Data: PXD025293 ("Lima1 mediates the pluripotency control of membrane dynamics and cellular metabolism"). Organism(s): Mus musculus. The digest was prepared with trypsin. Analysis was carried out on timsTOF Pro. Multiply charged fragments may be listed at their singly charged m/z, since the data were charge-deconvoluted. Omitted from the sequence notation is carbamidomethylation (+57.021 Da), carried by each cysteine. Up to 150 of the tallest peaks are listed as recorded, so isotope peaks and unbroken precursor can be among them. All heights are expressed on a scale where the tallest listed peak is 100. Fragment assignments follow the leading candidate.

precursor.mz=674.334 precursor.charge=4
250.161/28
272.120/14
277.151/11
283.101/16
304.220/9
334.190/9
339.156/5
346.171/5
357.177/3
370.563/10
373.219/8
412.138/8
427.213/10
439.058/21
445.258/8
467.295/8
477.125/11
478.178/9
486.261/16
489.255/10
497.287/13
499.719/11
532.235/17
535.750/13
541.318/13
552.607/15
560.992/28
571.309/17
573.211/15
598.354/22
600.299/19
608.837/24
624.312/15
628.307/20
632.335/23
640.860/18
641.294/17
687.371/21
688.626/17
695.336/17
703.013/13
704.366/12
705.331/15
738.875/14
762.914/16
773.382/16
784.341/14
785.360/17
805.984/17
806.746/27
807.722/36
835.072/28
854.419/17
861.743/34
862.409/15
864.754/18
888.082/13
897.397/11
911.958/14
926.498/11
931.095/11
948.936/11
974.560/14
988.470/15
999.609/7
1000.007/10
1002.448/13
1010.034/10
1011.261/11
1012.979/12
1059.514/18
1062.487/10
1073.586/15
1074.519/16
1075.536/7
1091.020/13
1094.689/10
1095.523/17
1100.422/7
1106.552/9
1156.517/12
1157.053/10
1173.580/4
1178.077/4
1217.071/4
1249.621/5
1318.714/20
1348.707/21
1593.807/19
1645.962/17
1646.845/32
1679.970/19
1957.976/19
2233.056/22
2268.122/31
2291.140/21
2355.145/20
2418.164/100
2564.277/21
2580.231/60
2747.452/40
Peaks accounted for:
2418.164	y21
807.722	b21 3+
608.837	y11 2+
1593.807	y14
1957.976	y17
1059.514	y18 2+
854.419	y15 2+
277.151	b2
1157.053	y20-H2O 2+
346.171	b3-H2O
Peptide: LYSVNCHLNM[Oxidation]ETSDFLGGLRPVR
Match confidence: fairly high, 90%
Theoretical neutral mass: 2693.3054 Da; Explained intensity: 16%; Bonds covered: 7 of 22; Measured neutral mass: 2693.307 Da; Order taken from the database: L1-Y2, S3-N5, H7-L8, M10-T12, S13-P21, V22-R23